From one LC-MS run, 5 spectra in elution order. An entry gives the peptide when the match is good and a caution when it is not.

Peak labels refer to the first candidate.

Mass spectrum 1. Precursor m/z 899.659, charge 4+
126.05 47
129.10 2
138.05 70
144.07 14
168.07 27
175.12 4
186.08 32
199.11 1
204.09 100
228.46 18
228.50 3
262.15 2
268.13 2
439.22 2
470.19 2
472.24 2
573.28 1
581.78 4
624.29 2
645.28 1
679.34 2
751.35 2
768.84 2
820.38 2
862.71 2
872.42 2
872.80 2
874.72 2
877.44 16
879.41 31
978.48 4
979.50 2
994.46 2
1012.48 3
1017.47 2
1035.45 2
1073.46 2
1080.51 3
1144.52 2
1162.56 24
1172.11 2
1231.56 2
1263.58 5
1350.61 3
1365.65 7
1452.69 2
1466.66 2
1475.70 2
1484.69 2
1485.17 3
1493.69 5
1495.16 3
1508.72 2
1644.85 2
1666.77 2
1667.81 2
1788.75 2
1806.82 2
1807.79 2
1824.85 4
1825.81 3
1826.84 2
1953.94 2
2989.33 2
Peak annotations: 138.05 is oxonium HexNAc fragment | 144.07 is oxonium HexNAc fragment | 168.07 is oxonium HexNAc-2H2O | 175.12 is y1 | 186.08 is oxonium HexNAc-H2O | 199.11 is b2 | 204.09 is oxonium HexNAc | 262.15 is y2 | 268.13 is b3-H2O | 439.22 is y8^2 | 472.24 is b5 | 573.28 is b6 | 581.78 is y11^2 | 679.34 is y6 | 877.44 is y8 | 978.48 is y9 | 1012.48 is y22^2 | 1073.46 is b12-H2O | 1144.52 is b13-H2O | 1162.56 is y11 | 1493.69 is Y0^2 | 1508.72 is y15 | 1666.77 is y17 | 1806.82 is b21-H2O | 1824.85 is y19
Peptide: TPSVSTSESSAGAGTGTGTSTPSTPTTTSQSR plus O-linked sugar of composition HexNAc3 (+609.238 Da), site not determined
ID confidence: 90%

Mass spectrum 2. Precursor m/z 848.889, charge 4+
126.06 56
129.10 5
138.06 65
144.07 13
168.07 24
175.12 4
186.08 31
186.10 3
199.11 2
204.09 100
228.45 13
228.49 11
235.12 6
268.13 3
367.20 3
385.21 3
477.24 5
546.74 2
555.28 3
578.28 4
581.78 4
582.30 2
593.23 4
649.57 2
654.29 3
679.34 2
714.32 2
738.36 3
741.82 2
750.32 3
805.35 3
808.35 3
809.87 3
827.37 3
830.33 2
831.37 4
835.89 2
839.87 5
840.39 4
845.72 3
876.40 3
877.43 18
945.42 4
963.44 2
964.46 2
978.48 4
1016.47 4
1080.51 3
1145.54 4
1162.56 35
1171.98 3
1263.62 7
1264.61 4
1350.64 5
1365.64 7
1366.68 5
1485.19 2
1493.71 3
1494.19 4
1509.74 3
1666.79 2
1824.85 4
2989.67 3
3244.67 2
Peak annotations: 138.06 is oxonium HexNAc fragment | 144.07 is oxonium HexNAc fragment | 168.07 is oxonium HexNAc-2H2O | 175.12 is y1 | 186.08 is oxonium HexNAc-H2O | 199.11 is b2 | 204.09 is oxonium HexNAc | 268.13 is b3-H2O | 367.20 is b4-H2O | 385.21 is b4 | 477.24 is y4 | 555.28 is b6-H2O | 578.28 is y5 | 581.78 is y11^2 | 679.34 is y6 | 876.40 is b9 | 877.43 is y8 | 945.42 is b10-H2O | 963.44 is b10 | 978.48 is y9 | 1016.47 is b11-H2O | 1145.54 is y11-NH3 | 1162.56 is y11 | 1263.62 is y12 | 1350.64 is y13 | 1493.71 is Y0^2 | 1666.79 is y17 | 1824.85 is y19
Peptide: TPSVSTSESSAGAGTGTGTSTPSTPTTTSQSR + O-linked sugar of composition HexNAc2 (+406.159 Da) (site open)
ID confidence: 90%

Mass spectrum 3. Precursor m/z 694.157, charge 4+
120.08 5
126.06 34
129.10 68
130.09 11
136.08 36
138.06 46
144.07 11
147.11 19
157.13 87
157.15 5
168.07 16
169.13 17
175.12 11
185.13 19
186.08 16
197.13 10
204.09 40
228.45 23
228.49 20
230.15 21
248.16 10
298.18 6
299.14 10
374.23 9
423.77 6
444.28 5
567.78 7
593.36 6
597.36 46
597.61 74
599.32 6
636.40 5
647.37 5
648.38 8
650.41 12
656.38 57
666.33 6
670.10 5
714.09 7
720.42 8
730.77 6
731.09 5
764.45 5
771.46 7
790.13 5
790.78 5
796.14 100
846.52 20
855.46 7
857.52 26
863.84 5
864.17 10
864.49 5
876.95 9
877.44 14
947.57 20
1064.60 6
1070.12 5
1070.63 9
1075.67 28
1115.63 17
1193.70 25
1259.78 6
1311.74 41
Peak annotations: no ion series assigned
Peptide: no reliable match

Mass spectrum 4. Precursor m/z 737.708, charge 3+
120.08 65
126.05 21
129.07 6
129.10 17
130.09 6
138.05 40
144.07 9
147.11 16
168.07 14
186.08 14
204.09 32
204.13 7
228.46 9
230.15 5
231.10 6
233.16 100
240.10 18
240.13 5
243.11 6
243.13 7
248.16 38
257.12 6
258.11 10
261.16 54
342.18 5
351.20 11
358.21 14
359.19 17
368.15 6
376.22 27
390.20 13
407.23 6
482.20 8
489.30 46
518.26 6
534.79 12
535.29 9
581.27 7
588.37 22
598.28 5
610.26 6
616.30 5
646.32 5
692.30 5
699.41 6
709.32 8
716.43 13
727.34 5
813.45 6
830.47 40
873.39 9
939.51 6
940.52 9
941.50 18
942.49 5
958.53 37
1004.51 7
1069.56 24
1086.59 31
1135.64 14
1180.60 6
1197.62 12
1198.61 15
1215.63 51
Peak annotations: 120.08 is F immonium | 129.10 is y1-H2O | 130.09 is y1-NH3 | 138.05 is oxonium HexNAc fragment | 144.07 is oxonium HexNAc fragment | 147.11 is y1 | 168.07 is oxonium HexNAc-2H2O | 186.08 is oxonium HexNAc-H2O | 204.09 is oxonium HexNAc | 204.13 is y2 | 231.10 is b2 | 351.20 is y3 | 376.22 is y7^2 | 598.28 is b5-H2O | 616.30 is b5 | 727.34 is b6-NH3 | 873.39 is b7 | 939.51 is y9 | 1004.51 is Y0^2 | 1135.64 is y11
Peptide: TEEKQQEPVTSTSLVFGK + O-linked sugar of composition HexNAc1 (+203.079 Da) (site open)
ID confidence: 90%

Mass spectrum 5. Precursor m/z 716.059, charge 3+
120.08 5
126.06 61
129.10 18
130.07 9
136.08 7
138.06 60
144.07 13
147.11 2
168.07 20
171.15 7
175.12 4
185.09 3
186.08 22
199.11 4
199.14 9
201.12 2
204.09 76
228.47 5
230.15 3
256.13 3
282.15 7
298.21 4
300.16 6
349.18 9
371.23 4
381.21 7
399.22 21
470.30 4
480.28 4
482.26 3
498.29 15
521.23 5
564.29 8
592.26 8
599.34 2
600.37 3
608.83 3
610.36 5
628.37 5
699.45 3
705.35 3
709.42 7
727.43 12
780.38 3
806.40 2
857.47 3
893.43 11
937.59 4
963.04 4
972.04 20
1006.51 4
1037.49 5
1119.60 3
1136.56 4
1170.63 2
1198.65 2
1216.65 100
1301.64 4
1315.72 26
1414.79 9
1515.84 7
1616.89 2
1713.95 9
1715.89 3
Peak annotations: 138.06 is oxonium HexNAc fragment | 144.07 is oxonium HexNAc fragment | 168.07 is oxonium HexNAc-2H2O | 171.15 is int. VV-CO | 175.12 is y1 | 186.08 is oxonium HexNAc-H2O | 199.11 is int. TP | 199.14 is int. VV | 201.12 is int. TV | 204.09 is oxonium HexNAc | 230.15 is b2 | 282.15 is int. TPT-H2O | 300.16 is int. TPT | 349.18 is y3 | 399.22 is int. PTTV | 498.29 is int. PTTVV | 521.23 is y5 | 600.37 is a6 | 608.83 is y12^2 | 610.36 is b6-H2O | 628.37 is b6 | 705.35 is y7 | 709.42 is b7-H2O | 727.43 is b7 | 806.40 is y8 | 857.47 is y17^2 | 893.43 is y9 | 972.04 is Y0^2 | 1006.51 is y10 | 1119.60 is y11 | 1198.65 is y12-H2O | 1216.65 is y12 | 1315.72 is y13 | 1414.79 is y14 | 1515.84 is y15 | 1616.89 is y16 | 1713.95 is y17
Peptide: KTPTTVVPLISTIAGDSSR plus O-linked sugar of composition HexNAc1 (+203.079 Da), site not determined
ID confidence: 90%

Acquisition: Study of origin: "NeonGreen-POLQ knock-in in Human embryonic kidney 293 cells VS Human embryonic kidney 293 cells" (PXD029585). This one is from Homo sapiens. Recorded for this sample: strain: HEK-293T; material: nuclear extract; extract: mNeonGreen-Trap immunoprecipitation. Digestion was done with trypsin. Mass spectrometer Orbitrap Exploris 480, fragmentation HCD.